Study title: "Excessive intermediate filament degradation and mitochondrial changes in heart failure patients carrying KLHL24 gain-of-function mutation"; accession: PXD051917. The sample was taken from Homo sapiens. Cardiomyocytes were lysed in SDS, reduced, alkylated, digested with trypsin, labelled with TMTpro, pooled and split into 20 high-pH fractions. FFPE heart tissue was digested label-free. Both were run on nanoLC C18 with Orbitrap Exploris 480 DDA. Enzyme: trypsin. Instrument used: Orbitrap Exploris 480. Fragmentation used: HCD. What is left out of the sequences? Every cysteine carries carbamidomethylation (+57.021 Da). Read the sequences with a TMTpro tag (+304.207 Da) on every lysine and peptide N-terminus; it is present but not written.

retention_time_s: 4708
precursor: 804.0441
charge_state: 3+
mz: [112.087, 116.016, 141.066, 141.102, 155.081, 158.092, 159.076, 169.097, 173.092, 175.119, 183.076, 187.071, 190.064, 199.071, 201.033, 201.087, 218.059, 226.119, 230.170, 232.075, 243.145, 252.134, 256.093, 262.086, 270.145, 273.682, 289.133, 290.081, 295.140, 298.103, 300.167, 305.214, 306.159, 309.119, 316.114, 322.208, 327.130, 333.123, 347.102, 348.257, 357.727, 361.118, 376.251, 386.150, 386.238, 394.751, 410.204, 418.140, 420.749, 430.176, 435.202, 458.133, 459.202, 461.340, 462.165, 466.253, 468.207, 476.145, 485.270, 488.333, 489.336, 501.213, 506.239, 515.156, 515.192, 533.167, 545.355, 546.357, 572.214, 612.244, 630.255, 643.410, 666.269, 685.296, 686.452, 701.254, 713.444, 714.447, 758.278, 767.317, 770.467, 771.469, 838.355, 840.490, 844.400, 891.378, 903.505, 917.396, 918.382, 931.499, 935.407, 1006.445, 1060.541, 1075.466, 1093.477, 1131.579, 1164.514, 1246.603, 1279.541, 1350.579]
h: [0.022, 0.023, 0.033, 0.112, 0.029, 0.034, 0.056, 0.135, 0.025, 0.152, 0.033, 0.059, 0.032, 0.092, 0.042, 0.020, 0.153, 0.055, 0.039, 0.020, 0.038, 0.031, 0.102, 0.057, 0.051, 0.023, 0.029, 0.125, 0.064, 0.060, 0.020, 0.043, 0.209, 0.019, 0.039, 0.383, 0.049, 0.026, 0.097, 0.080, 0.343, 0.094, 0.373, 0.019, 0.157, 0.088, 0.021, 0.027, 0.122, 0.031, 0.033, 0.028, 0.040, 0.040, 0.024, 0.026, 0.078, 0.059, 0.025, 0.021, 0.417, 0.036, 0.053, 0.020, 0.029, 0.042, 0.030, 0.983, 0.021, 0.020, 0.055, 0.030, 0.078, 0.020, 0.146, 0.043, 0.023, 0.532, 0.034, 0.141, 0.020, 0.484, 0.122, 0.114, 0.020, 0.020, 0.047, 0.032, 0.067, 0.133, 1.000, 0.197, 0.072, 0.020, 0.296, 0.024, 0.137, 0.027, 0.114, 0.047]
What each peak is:
175.119	y1 +R
306.159	y2 +M
435.202	y3 +E
506.239	y4 +A
666.269	y5 +C
767.317	y6 +T
838.355	y7 +A
935.407	y8 +P
468.207	y8^2
1006.445	y9 +A
1093.477	y10 +S
1164.514	y11 +A
1279.541	y12 +D
1350.579	y13 +A
376.251	b1 +A
489.336	b2 +L
546.357	b3 +G
643.410	b4 +P
714.447	b5 +A
771.469	b6 +G
931.499	b7 +C
1060.541	b8 +E
1131.579	b9 +A
1246.603	b10 +D
158.092	y1-NH3
289.133	y2-NH3
917.396	y8-H2O
918.382	y8-NH3
459.202	y8-H2O^2
1075.466	y10-H2O
348.257	a1
461.340	a2
686.452	a5
903.505	a7
141.066	AS-H2O internal
141.102	PA-CO internal
155.081	GP internal
159.076	AS internal
169.097	PA internal
173.092	AT internal
183.076	EA-H2O internal
187.071	AD internal
190.064	GC-CO internal
201.087	EA internal
218.059	GC internal
226.119	GPA internal
232.075	CA internal
252.134	PAT-H2O internal
262.086	TC internal
270.145	PAT internal
290.081	CE internal
298.103	EAD-H2O internal
316.114	EAD internal
333.123	ATC internal
347.102	GCE internal
361.118	CEA internal
386.150	PAGC internal
418.140	AGCE internal
430.176	PATC internal
462.165	TCAE internal
476.145	CEAD internal
501.213	PATCA internal
515.192	PAGCE internal
630.255	PATCAE internal
112.087	imm. R-NH3
305.214	cleaved tag
Match: ALGPAGCEADASAPATCAEMR
Posterior probability: 99%
Molecular formula: C91[13C]7H161N27[15N]2O35S3; Calculated mass: 2409.1048 Da; Cleavages seen: 20 of 20; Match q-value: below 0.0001; Species: Homo sapiens; Order taken from the database: none